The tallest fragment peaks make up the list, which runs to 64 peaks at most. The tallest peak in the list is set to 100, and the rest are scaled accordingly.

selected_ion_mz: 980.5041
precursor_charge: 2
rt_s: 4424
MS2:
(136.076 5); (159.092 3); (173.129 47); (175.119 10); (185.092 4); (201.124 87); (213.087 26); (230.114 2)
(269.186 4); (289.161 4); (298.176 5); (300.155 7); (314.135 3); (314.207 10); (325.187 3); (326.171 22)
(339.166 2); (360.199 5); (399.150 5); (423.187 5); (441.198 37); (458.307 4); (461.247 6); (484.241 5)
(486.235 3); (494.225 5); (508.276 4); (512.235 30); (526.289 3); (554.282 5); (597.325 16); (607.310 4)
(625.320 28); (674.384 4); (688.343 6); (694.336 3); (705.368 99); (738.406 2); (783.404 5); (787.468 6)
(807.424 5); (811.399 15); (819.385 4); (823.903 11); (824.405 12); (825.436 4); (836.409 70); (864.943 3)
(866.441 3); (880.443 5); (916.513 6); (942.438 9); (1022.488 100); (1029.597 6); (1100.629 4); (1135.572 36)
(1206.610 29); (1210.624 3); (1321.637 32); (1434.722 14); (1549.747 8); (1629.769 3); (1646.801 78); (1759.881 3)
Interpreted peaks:
- y1 +R, 175.119
- y2 +N, 289.161
- y3 +A, 360.199
- y4 +T, 461.247
- y6 +PF, 705.368
- y7 +M, 836.409
- y8 +W, 1022.488
- y9 +L, 1135.572
- y10 +A, 1206.610
- y11 +D, 1321.637
- y12 +L, 1434.722
- y13 +D, 1549.747
- y14 +P, 1646.801
- y14^2, 823.903
- y15 +I, 1759.881
- y15^2, 880.443
- b2 +TV, 201.124
- b3 +I, 314.207
- b5 +PD, 526.289
- b8 +LDA, 825.436
- y6-NH3, 688.343
- y7-NH3, 819.385
- y14-NH3, 1629.769
- b5-H2O, 508.276
- b8-H2O, 807.424
- a2, 173.129
- PD-CO internal, 185.092
- PD internal, 213.087
- LDA internal, 300.155
- IPD internal, 326.171
- PDLD internal, 441.198
- DALW internal, 486.235
- PDLDA internal, 512.235
- PDLDAL internal, 625.320
- imm W, 159.092
- y14^2 iso1, 824.405
Peptide candidates:
#1 TVIPDLDALWMPFTANR - high, 99%
PTMs: none
Chemical formula: C90H138N22O25S
Share of listed intensity explained: 86%
Cleavages seen: 14 of 16
Observed mass: 1958.994 Da

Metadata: Species: Cupriavidus necator H16. Conditions of this sample: strain: H16 (DSM 428); genome: GCA_000009285.2; material: whole cells; setting: chemostat steady state; medium: minimal medium, ammonium limitation (fructose carbon source); dilution rate: 0.25 per hour. Digestion was done with trypsin. The instrument in this experiment was Q Exactive HF; ions were fragmented by HCD.